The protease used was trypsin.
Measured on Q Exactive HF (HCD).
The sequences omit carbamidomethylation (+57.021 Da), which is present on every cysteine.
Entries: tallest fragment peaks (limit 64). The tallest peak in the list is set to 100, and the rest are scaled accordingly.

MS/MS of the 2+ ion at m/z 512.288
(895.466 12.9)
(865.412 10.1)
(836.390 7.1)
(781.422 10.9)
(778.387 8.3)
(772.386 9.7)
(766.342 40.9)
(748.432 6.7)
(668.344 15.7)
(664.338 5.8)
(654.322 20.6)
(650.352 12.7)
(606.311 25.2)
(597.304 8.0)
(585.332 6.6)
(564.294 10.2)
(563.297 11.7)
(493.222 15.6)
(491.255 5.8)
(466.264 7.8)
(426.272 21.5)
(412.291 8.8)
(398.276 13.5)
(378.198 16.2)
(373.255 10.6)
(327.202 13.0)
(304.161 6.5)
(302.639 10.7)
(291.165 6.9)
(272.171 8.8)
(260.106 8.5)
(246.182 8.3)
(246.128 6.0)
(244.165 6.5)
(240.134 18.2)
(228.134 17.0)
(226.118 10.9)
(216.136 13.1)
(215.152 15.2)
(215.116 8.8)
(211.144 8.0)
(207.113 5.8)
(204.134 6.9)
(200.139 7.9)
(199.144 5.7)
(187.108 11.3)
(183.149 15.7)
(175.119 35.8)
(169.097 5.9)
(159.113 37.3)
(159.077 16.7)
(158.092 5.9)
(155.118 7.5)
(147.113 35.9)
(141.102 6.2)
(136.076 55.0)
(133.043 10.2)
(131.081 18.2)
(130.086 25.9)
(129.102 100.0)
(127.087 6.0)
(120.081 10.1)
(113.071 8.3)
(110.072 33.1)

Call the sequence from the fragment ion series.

The precursor, m/z 512.288 with charge state 2+, has neutral mass 1022.561 Da.

The y ions, taken from the C-terminus, build up from water plus a proton (19.018):
y1 147.113: +128.095 = K
y2 246.182: +99.069 = V
y4 466.264: +220.082 = possibly G + Y
y5 597.304: +131.040 = M
y6 668.344: +71.040 = A
y7 781.422: +113.078 = L/I
y8 895.466: +114.044 = N
Taking the last y ion from MH+ leaves 128.10 = K

These singly charged ions give only part of the sequence: KNLAM(220.082 Da)VK. L = Leu or Ile.

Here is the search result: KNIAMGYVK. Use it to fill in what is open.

GY accounts for the 220.082 gap (calc. 220.085).
The peptide's calculated mass is 1022.558 Da.

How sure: confident, 99%
Identified fragments:
m/z 129.102: y1-H2O
m/z 130.086: y1-NH3
m/z 136.076: imm(Y)
m/z 147.113: y1
m/z 215.152: a2
m/z 226.118: b2-NH3
m/z 246.182: y2
m/z 260.106: internal-AMG
m/z 466.264: y4
m/z 597.304: y5
m/z 668.344: y6
m/z 778.387: b7
m/z 781.422: y7
m/z 895.466: y8